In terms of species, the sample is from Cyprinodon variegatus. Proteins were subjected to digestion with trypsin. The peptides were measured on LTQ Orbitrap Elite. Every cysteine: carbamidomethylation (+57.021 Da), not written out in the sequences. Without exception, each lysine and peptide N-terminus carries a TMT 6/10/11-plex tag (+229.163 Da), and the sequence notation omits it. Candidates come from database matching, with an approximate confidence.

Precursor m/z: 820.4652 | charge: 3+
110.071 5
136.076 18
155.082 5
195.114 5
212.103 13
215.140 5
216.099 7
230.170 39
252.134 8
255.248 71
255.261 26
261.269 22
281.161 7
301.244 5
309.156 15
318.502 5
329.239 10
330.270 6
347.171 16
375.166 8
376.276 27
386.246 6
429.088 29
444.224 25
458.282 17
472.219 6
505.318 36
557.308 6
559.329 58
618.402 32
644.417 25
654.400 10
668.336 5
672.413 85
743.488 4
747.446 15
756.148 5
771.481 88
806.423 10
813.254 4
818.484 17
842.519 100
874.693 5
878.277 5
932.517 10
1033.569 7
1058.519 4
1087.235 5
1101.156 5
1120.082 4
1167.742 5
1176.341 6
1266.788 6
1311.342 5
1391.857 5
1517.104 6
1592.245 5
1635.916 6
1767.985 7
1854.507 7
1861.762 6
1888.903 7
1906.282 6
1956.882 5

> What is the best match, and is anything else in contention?
- VETIVAPPGGYLTNAEIEK (confidence 99%)

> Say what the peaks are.
136.076: immonium Y, 155.082: int. PG, 195.114: int. PP, 212.103: int. PGG, 215.140: int. TI, 216.099: int. TN, 230.170: intact tag, 252.134: int. PPG, 301.244: a1, 309.156: int. PPGG, 329.239: b1, 375.166: int. PGGY, 376.276: y1, 458.282: b2, 472.219: int. PPGGY, 505.318: y2, 559.329: b3, 618.402: y3, 644.417: a4, 654.400: b4-H2O, 672.413: b4, 743.488: a5, 747.446: y4, 771.481: b5, 818.484: y5, 842.519: b6, 932.517: y6, 1033.569: y7

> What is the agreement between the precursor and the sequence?
The calculated value is m/z 820.4648, and the resulting error is +0.5 ppm.

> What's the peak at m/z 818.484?
The ion y5 accounts for m/z 818.484: the last 5 residues (AEIEK), charge 1+.

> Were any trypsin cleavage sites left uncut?
No missed cleavages.

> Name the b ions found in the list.
b1, b2, b3, b4, b5 and b6.